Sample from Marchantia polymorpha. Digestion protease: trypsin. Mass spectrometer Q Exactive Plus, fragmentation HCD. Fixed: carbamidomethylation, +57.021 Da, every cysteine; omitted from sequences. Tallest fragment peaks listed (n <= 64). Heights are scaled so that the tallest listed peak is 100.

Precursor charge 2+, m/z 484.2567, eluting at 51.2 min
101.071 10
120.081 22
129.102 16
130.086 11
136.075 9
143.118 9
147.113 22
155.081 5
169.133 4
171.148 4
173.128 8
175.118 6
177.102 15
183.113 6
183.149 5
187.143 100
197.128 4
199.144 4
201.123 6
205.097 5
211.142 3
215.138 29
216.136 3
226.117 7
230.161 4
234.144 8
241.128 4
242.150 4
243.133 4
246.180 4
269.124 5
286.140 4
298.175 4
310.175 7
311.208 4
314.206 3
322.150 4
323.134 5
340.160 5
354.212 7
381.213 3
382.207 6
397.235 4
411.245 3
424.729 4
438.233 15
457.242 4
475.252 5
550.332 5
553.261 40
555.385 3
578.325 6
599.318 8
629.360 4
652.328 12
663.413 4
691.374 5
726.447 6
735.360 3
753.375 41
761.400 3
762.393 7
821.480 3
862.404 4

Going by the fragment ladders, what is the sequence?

The precursor sits at m/z 484.2567 with charge 2+, so the neutral mass is 966.499 Da.

Stepping through the y ions from the C-terminus, beginning from water plus a proton (19.018):
y1 147.113: +128.095 = K
y2 234.144: +87.031 = S
y3 381.213: +147.069 = F
y4 438.233: +57.020 = G
y5 553.261: +115.028 = tentatively D
y6 652.328: +99.067 = V
y7 753.375: +101.047 = T
Beyond the last y ion, up to the whole peptide (MH+): 214.13 = maybe L/I + T; order not shown

From these steps alone: <gap 214.13>TV<gap 115.028>GFSK.

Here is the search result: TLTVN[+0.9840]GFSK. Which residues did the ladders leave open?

TL weighs 214.132, for the gap of 214.13.
N[+0.9840] weighs 115.027, for the gap of 115.028.
Total: 966.502 Da calculated, 966.499 Da from the precursor.

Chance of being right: 99%
Peak labels:
* 147.113 = y1 +K
* 234.144 = y2 +S
* 381.213 = y3 +F
* 438.233 = y4 +G
* 553.261 = y5 +N[+0.9840]
* 652.328 = y6 +V
* 753.375 = y7 +T
* 215.138 = b2 +TL
* 129.102 = y1-H2O
* 130.086 = y1-NH3
* 216.136 = y2-H2O
* 735.360 = y7-H2O
* 424.729 = y8-H2O^2+
* 197.128 = b2-H2O
* 298.175 = b3-H2O
* 187.143 = a2
* 475.252 = precursor-H2O^2+
* 173.128 = TV-CO internal
* 177.102 = GF-CO internal
* 183.113 = TV-H2O internal
* 201.123 = TV internal
* 205.097 = GF internal
* 314.206 = LTV internal
* 120.081 = Imm-F